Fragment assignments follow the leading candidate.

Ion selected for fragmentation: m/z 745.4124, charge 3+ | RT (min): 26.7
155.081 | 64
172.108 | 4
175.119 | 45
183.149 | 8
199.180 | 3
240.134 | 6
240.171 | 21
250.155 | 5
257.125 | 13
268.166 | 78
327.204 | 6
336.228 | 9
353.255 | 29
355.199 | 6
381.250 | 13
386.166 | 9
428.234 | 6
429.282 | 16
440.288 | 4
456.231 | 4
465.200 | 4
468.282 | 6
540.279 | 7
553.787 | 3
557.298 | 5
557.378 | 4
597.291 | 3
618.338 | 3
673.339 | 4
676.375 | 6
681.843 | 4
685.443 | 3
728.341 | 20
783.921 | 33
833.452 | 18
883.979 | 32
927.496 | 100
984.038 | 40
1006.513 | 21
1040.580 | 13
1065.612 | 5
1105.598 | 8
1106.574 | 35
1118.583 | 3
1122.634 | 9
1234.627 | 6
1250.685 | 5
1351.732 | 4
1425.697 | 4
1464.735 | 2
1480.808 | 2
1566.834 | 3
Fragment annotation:
155.081,b2
240.171,a3
250.155,b3-18
268.166,b3
353.255,a4
381.250,b4
429.282,y4
440.288,a5
468.282,b5
557.378,y5
676.375,y13^2+
783.921,y15^2+
833.452,y16^2+
883.979,y17^2+
927.496,y18^2+
984.038,y19^2+
1040.580,y20^2+
1065.612,y10
1122.634,y11
1250.685,y12
1351.732,y13
1566.834,y15
Rank 1: GPLLSTVSQTQGHTAAQKGPKK
Est. probability: 0.99
Other contenders: none close
Modifications: none | Elemental formula: C96H164N30O31 | Calculated mass: 2233.2179 Da | Precursor mass error: -1.1 ppm | Intensity explained: 67% | Backbone bonds with an ion: 12 of 21 | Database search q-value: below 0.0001 | Protein's organism: Mus musculus | Order not shown by the fragments: G1-P2, S8-Q9, H13-Q17, G19-K22

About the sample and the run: Sample from Mus musculus. Sample conditions: material: nuclear extract; extract: GFP-trap immunoprecipitate. Proteolysis was carried out with trypsin. Setup: Q Exactive HF-X, HCD.